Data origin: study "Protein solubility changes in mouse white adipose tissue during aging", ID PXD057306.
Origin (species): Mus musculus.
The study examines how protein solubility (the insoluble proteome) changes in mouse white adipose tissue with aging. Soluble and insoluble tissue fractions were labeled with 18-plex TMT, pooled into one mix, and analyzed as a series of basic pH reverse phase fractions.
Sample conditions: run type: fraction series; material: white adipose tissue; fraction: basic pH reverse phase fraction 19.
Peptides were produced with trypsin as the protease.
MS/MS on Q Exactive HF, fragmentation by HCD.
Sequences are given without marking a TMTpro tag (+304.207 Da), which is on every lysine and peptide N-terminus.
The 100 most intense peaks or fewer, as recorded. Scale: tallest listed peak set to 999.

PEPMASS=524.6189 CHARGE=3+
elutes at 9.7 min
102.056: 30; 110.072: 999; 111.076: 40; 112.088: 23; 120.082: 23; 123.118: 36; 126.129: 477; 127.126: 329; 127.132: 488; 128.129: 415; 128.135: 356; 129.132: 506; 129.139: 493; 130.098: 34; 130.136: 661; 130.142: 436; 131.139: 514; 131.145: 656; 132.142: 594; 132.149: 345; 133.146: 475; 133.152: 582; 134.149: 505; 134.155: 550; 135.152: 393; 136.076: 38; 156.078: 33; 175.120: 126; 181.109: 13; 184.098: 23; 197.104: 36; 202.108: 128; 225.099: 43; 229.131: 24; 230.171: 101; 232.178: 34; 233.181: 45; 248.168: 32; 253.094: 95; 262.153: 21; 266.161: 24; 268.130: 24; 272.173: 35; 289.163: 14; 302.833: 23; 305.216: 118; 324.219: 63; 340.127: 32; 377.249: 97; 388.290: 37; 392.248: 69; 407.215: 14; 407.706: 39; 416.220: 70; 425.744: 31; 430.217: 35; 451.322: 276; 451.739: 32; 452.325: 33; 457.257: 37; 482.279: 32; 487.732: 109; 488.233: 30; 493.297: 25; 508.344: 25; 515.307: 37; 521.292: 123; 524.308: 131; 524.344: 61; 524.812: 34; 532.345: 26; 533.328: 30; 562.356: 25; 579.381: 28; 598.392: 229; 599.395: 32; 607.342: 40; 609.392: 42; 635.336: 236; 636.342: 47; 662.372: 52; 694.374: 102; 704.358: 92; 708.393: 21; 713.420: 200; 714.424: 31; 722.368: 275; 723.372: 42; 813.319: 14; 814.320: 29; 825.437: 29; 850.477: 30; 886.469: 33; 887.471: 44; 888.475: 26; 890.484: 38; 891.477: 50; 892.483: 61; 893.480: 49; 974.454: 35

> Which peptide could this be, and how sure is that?
SENSHDFK - 0.99

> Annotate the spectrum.
102.056 [E immonium]; 110.072 [H immonium]; 111.076 [H immonium isotope]; 120.082 [F immonium]; 126.129 [reporter ion]; 127.126 [reporter ion]; 127.132 [reporter ion]; 128.129 [reporter ion]; 128.135 [reporter ion]; 129.132 [reporter ion]; 129.139 [reporter ion]; 130.136 [reporter ion]; 130.142 [reporter ion]; 131.139 [reporter ion]; 131.145 [reporter ion]; 132.142 [reporter ion]; 132.149 [reporter ion]; 133.146 [reporter ion]; 133.152 [reporter ion]; 134.149 [reporter ion]; 134.155 [reporter ion]; 135.152 [reporter ion]; 197.104 [internal-SH-CO]; 225.099 [internal-SH]; 253.094 [internal-HD]; 305.216 [whole tag]; 340.127 [internal-SHD]; 392.248 [b(1)]; 425.744 [y(4)++]; 430.217 [b(5)++]; 451.322 [y(1)]; 452.325 [y(1) isotope]; 487.732 [b(6)++]; 488.233 [b(6)++ isotope]; 493.297 [a(2)]; 521.292 [b(2)]; 598.392 [y(2)]; 599.395 [y(2) isotope]; 607.342 [a(3)]; 635.336 [b(3)]; 636.342 [b(3) isotope]; 694.374 [a(4)]; 704.358 [b(4)-H2O]; 713.420 [y(3)]; 714.424 [y(3) isotope]; 722.368 [b(4)]; 723.372 [b(4) isotope]; 850.477 [y(4)]; 974.454 [b(6)]

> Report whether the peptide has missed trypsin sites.
No.

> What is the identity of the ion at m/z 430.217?
Assignment for m/z 430.217: b(5)++, i.e. the first 5 residues (SENSH), charge 2+.